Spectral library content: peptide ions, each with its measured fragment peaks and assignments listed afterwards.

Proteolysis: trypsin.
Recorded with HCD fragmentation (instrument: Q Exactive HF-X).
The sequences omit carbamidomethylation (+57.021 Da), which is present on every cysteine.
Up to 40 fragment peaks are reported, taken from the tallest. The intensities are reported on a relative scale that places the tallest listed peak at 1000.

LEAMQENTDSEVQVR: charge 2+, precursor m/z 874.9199
	101.07 [97] imm. Q
	104.05 [81] imm. M
	136.08 [80]
	175.09 [109] internal AM-CO
	175.12 [254] y1
	203.09 [121] internal AM
	215.14 [268] a2
	243.14 [596] b2
	258.11 [102] internal QE
	260.11 [142] internal MQ
	274.19 [167] y2
	314.17 [1000] b3
	331.15 [144] internal AMQ
	361.25 [101]
	369.22 [124]
	402.25 [341] y3
	407.20 [81]
	417.22 [74] a4
	445.22 [123] b4
	460.19 [91] internal EAMQ
	501.32 [213] y4
	514.28 [100]
	573.28 [83] b5
	630.37 [102]
	643.81 [145] y11-H2O(2+)
	644.33 [79]
	709.83 [77] y12-NH3(2+)
	717.40 [322] y6
	832.43 [333] y7
	933.48 [297] y8
	1030.50 [96] y9-NH3
	1047.52 [596] y9
	1158.56 [89] y10-H2O
	1159.54 [123] y10-NH3
	1176.56 [687] y10
	1287.60 [201] y11-NH3
	1304.62 [382] y11
	1314.54 [75]
	1435.67 [117] y12
	1506.70 [114] y13
Assignment confidence: 0.99

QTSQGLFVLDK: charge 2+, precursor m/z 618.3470
	101.07 [187] a1
	102.06 [152]
	120.08 [559] imm. F
	129.10 [263] y1-H2O
	130.09 [132] y1-NH3
	136.08 [1000]
	143.12 [175]
	147.11 [306] y1
	185.09 [150]
	186.13 [200]
	187.11 [132]
	201.09 [151]
	201.13 [159] internal LD-CO
	212.11 [118] b2-H2O
	229.12 [202] internal LD
	230.12 [139] b2
	244.17 [196]
	246.13 [236]
	248.13 [109]
	262.14 [285] y2
	274.13 [173]
	292.13 [150]
	345.16 [136]
	350.14 [166]
	375.23 [357] y3
	445.21 [135] b4
	474.30 [219] y4
	485.21 [173] b5-NH3
	609.34 [522] p-H2O(2+)
	621.37 [211] y5
	791.48 [347] y7
	824.46 [194]
	872.48 [159]
	889.42 [271]
	890.47 [185]
	908.46 [151]
	937.54 [112]
	943.52 [111]
	1006.57 [272] y9
	1021.56 [144]
Assignment confidence: 0.90